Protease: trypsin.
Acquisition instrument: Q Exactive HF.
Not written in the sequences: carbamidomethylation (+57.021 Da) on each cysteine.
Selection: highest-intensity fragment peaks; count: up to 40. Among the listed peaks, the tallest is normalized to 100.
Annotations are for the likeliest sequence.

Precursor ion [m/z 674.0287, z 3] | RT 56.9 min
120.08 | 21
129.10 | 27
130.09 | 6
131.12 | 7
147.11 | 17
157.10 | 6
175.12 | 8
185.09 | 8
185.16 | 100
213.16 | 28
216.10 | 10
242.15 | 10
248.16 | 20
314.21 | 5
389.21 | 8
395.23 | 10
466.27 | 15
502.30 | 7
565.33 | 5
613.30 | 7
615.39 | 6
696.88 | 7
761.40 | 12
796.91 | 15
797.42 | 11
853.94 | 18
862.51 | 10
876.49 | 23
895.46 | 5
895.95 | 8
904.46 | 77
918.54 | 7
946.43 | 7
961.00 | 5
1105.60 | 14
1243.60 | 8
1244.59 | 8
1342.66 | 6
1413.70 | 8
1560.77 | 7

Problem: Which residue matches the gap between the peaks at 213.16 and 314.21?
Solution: Measured gap 101.05 versus residue mass 101.05: a match to threonine (T).

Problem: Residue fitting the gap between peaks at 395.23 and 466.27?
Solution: The gap equals 71.04 and corresponds to alanine (A), which has a residue mass of 71.04.

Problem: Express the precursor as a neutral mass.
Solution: In daltons, 2019.064, from (m/z − 1.00728) × 3.

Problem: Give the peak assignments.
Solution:
* 147.11 = y(1) +K
* 248.16 = y(2) +T
* 395.23 = y(3) +F
* 466.27 = y(4) +A
* 565.33 = y(5) +V
* 862.51 = y(8) +PSI
* 696.88 = y(13)++
* 761.40 = y(14)++ +E
* 796.91 = y(15)++ +A
* 853.94 = y(16)++ +N
* 904.46 = y(17)++ +T
* 961.00 = y(18)++ +I
* 213.16 = b(2) +VI
* 314.21 = b(3) +T
* 1342.66 = b(13)
* 129.10 = y(1)-H2O
* 130.09 = y(1)-NH3
* 895.46 = y(17)-H2O++
* 895.95 = y(17)-NH3++
* 185.16 = a(2)
* 157.10 = internal PS-CO
* 185.09 = internal PS
* 216.10 = internal TN
* 120.08 = imm. F

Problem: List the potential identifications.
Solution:
#1 VITNAEGDRTTPSIVAFTK (confident, 99%)

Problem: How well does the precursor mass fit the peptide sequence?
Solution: Theory gives m/z 674.0285; the error is then +0.3 ppm.